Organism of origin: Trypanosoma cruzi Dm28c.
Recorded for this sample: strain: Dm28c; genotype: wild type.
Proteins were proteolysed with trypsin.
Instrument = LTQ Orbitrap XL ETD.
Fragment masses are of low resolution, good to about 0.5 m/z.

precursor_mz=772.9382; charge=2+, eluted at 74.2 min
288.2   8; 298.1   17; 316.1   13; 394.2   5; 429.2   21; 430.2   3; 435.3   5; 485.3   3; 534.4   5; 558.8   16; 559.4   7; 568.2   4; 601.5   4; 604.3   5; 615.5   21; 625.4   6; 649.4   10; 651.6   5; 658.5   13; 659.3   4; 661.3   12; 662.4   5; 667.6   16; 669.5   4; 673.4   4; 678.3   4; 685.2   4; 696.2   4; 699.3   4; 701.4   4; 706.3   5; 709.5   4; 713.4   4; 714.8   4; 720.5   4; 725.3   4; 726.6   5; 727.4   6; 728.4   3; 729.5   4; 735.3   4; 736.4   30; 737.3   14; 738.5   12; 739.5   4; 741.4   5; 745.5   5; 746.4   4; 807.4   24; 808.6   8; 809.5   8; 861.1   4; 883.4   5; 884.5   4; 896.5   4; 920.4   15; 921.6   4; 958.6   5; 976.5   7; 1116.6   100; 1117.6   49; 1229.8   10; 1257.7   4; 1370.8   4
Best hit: DTVLPVIASDVFLR (0.99)
Modifications: none
Calculated monoisotopic mass: 1543.8610 Da
Precursor error: +0.6 ppm
Matched intensity: 69%
Source protein: Uncharacterized protein (TCDM_02457, V5BRF3)
Location: 269-282
Species: Trypanosoma cruzi
Observed mass: 1543.862 Da
Fragment assignments:
| m/z | ion |
|---|---|
| 435.3 | y3 |
| 534.4 | y4 |
| 649.4 | y5 |
| 736.4 | y6 |
| 807.4 | y7 |
| 920.4 | y8 |
| 1116.6 | y10 |
| 558.8 | y10++ |
| 1229.8 | y11 |
| 615.5 | y11++ |
| 316.1 | b3 |
| 429.2 | b4 |
| 625.4 | b6 |
| 738.5 | b7 |
| 809.5 | b8 |
| 896.5 | b9 |
| 1257.7 | b12 |
| 1370.8 | b13 |
| 298.1 | b3-H2O |
| 720.5 | b7-H2O |
| 288.2 | y2 or a3 |
| 430.2 | b4 iso1 |
| 737.3 | y6 iso1 |
| 739.5 | b7 iso1 |
| 808.6 | y7 iso1 |
| 921.6 | y8 iso1 |
| 1117.6 | y10 iso1 |